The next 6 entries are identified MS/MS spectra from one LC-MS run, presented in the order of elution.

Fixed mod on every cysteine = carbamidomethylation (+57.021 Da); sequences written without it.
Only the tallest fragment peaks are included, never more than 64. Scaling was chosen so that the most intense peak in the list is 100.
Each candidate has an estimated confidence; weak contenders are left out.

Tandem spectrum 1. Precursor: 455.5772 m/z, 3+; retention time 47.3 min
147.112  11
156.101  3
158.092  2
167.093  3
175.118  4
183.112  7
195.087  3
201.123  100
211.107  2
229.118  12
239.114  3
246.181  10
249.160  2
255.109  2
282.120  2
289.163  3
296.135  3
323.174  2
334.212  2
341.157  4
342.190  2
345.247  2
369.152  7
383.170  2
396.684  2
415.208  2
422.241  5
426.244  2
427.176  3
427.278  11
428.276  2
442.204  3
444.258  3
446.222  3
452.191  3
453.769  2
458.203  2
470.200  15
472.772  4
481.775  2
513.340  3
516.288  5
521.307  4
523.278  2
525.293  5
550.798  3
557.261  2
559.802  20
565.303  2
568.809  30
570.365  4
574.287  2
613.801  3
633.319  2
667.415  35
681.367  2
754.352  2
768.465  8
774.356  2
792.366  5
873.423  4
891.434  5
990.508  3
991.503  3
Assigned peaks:
147.11 → y1
246.18 → y2
345.25 → y3
513.34 → y5
570.37 → y6
667.42 → y7
334.21 → y7(2+)
768.47 → y8
481.78 → y10(2+)
525.29 → y11(2+)
568.81 → y12(2+)
229.12 → b2
444.26 → y9-H2O(2+)
472.77 → y10-H2O(2+)
516.29 → y11-H2O(2+)
559.80 → y12-H2O(2+)
211.11 → b2-H2O
201.12 → a2
167.09 → int GH-CO
195.09 → int GH
239.11 → int HT
282.12 → int SGH
296.14 → int GHT
323.17 → int PGPA
369.15 → int SSGH
383.17 → int SGHT
422.24 → int PGPAV
521.31 → int PGPAVV
Candidates, best first:
* DLSSGHTPGPAVVK (99%)

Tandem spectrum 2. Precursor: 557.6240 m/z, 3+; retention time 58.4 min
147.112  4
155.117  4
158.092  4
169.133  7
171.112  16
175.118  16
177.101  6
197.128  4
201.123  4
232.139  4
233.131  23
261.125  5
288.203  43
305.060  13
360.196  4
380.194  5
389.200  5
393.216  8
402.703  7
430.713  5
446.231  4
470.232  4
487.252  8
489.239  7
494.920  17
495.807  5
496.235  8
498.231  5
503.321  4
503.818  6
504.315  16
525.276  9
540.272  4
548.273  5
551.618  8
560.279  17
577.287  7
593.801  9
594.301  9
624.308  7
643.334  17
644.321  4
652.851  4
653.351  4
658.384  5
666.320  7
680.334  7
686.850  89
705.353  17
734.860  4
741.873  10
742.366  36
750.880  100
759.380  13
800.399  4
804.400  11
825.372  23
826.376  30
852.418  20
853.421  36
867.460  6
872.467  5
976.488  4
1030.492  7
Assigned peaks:
175.12 → y1
232.14 → y2
360.20 → y3
489.24 → y4
560.28 → y5
804.40 → y7
402.70 → y7(2+)
1030.49 → y9
593.80 → y10(2+)
643.33 → y11(2+)
686.85 → y12(2+)
750.88 → y13(2+)
171.11 → b2
867.46 → b8
158.09 → y1-NH3
741.87 → y13-H2O(2+)
742.37 → y13-NH3(2+)
551.62 → p-H2O(3+)
594.30 → y10(2+) M+1
Candidates, best first:
* GLQSVRPEPFAEQGR (99%)

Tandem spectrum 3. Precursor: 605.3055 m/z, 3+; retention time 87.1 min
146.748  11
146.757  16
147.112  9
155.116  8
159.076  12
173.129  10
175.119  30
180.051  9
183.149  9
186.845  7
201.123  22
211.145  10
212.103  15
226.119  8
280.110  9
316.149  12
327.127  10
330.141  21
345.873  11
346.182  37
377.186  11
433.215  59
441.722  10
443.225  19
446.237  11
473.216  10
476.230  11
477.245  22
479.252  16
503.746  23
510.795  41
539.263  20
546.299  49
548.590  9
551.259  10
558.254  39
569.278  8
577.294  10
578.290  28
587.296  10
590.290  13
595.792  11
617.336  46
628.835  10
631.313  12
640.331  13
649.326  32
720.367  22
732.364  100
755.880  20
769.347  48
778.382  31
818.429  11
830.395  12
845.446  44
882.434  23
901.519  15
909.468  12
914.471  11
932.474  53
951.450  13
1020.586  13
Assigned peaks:
175.12 → y1
346.18 → y3
433.22 → y4
546.30 → y5
617.34 → y6
732.36 → y7
845.45 → y8
932.47 → y9
628.84 → y12(2+)
330.14 → b3
443.23 → b4
558.25 → b5
769.35 → b7
882.43 → b8
914.47 → y9-H2O
951.45 → b9-H2O
173.13 → int IS-CO
201.12 → int IS
212.10 → int PN
316.15 → int SLD
327.13 → int DPN
640.33 → int PNISLD
Candidates, best first:
* NSQIDPNISLDALSGNR (99%)

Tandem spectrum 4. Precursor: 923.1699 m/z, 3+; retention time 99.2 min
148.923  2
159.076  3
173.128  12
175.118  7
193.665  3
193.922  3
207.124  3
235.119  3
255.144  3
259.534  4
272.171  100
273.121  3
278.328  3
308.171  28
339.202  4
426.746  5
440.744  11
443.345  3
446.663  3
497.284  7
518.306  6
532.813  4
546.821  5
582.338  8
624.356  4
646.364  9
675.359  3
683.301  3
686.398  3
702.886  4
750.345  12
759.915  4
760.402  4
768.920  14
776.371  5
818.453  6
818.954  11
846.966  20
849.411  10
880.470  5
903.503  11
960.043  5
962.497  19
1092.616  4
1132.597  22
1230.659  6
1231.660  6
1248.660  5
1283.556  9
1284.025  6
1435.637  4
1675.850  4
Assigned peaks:
175.12 → y1
272.17 → y2
750.35 → y6
849.41 → y7
962.50 → y8
1132.60 → y10
1231.66 → y11
1675.85 → y16
1230.66 → y23(2+)
308.17 → b3
518.31 → b5
646.36 → b6
880.47 → b8
440.74 → b8(2+)
497.28 → b9(2+)
1092.62 → b10
546.82 → b10(2+)
582.34 → b11(2+)
768.92 → b15(2+)
818.45 → b16(2+)
846.97 → b17(2+)
903.50 → b18(2+)
960.04 → b19(2+)
1248.66 → b24(2+)
255.14 → y2-NH3
624.36 → b12-NH3(2+)
702.89 → b14-H2O(2+)
759.92 → b15-H2O(2+)
760.40 → b15-NH3(2+)
159.08 → int TG
207.12 → int HP-CO
235.12 → int HP
273.12 → int GTN
339.20 → int PLQ
686.40 → int PLQPHL
818.95 → b16(2+) M+1
Candidates, best first:
* VAHPLQPHLVATGTNVGIIVSEFDPR (99%)

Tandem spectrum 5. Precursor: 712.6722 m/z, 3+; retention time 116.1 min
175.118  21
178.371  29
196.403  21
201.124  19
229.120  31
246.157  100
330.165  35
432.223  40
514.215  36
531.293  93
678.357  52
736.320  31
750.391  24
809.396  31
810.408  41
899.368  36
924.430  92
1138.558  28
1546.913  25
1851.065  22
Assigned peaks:
175.12 → y1
246.16 → y2
432.22 → y4
531.29 → y5
678.36 → y6
809.40 → y7
924.43 → y8
1138.56 → y10
229.12 → b2
736.32 → b6
899.37 → b7
201.12 → a2
330.17 → int TLD
Candidates, best first:
* VESEQYYVTLDMFVADAR (99%)

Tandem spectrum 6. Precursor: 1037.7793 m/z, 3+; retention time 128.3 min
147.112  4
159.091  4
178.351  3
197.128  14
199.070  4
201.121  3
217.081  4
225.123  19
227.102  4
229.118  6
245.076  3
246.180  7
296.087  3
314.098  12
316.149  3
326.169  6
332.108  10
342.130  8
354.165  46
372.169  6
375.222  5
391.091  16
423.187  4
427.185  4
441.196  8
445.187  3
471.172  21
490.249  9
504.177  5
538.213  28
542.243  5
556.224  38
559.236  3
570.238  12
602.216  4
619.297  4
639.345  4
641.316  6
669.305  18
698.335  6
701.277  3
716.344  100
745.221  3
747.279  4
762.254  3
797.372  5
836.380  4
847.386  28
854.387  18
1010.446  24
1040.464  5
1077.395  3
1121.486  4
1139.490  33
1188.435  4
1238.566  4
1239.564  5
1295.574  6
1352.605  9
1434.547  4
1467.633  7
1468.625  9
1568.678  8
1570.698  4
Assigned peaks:
147.11 → y1
246.18 → y2
375.22 → y3
490.25 → y4
619.30 → y5
716.34 → y6
847.39 → y7
1010.45 → y8
1139.49 → y9
1238.57 → y10
1295.57 → y11
1352.61 → y12
1467.63 → y13
1568.68 → y14
225.12 → b2
354.17 → b3
441.20 → b4
556.22 → b5
669.31 → b6
797.37 → b7
854.39 → b8
1040.46 → b9
698.34 → y6-H2O
1121.49 → y9-H2O
423.19 → b4-H2O
538.21 → b5-H2O
836.38 → b8-H2O
197.13 → a2
326.17 → a3
641.32 → a6
199.07 → int ES-H2O
201.12 → int DI-CO
217.08 → int ES
227.10 → int PE
229.12 → int DI
245.08 → int ED
314.10 → int ESD-H2O
316.15 → int SDI
332.11 → int ESD
342.13 → int PED
372.17 → int QGW
391.09 → int CDD
471.17 → int PEDE
504.18 → int CDDL
570.24 → int PEDEV
159.09 → imm. W
1239.56 → y10 M+1
1468.63 → y13 M+1
Candidates, best first:
* [Gln->pyro-Glu]-QIESDIQGWCDDLTDGGVEYMPEDEVK (99%)

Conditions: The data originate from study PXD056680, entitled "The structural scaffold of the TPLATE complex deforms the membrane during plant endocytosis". Organism of origin: Arabidopsis thaliana. Protease: trypsin.